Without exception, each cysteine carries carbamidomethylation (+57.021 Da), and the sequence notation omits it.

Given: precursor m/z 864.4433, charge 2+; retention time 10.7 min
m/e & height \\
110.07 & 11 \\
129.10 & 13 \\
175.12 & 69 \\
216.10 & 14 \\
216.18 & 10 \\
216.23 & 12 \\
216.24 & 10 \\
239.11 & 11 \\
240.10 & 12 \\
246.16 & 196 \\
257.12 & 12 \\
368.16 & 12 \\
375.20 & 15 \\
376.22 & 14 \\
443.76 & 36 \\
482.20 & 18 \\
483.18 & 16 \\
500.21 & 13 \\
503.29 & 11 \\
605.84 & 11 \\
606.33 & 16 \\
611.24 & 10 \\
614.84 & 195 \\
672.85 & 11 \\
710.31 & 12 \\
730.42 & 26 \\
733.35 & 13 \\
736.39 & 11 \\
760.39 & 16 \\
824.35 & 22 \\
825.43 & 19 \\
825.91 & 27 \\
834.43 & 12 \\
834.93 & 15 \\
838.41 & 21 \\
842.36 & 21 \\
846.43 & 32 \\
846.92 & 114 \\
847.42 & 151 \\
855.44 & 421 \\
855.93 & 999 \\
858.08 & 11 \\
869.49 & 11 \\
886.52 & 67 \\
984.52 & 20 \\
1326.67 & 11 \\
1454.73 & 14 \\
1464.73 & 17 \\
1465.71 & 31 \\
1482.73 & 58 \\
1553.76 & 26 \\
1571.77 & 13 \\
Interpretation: QQQDQVDRNIKEAR
How sure: 0.99
Modified residues: none
Calculated mass: 1726.8711 Da
Mass error: +0.6 ppm
Explained intensity: 82%
Bond coverage: 8 of 13
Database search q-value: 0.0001
From protein: Non-POU domain-containing octamer-binding protein (NONO, Q15233)
Position in protein: 280-293
Measured neutral mass: 1726.872 Da
Order taken from the database: Q3-D4, Q5-D7, N9-I10
Identified fragments: {"175.12": "y1", "239.11": "b2-H2O", "240.10": "b2-NH3", "246.16": "y2", "257.12": "b2", "368.16": "b3-NH3", "375.20": "y3", "443.76": "y7++", "482.20": "b4-H2O", "483.18": "b4-NH3", "500.21": "b4", "503.29": "y4", "605.84": "y10-H2O++", "606.33": "y10-NH3++", "611.24": "b5-NH3", "614.84": "y10++", "710.31": "b6-NH3", "730.42": "y6", "733.35": "b12-NH3++", "736.39": "y12++", "824.35": "b7-H2O", "842.36": "b7", "855.44": "prec-H2O++", "855.93": "prec-NH3++", "869.49": "y7-NH3", "886.52": "y7", "984.52": "y8-NH3", "1326.67": "y11-NH3", "1454.73": "y12-NH3", "1464.73": "b12-H2O", "1465.71": "b12-NH3", "1482.73": "b12", "1553.76": "b13"}

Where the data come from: The analysed material came from Homo sapiens. Experimental condition: material: right atrium biopsy; clinical group: mitral valve regurgitation; fraction: 9. Proteins were cut into peptides with trypsin. Instrument used: Q Exactive. Fragmentation used: HCD.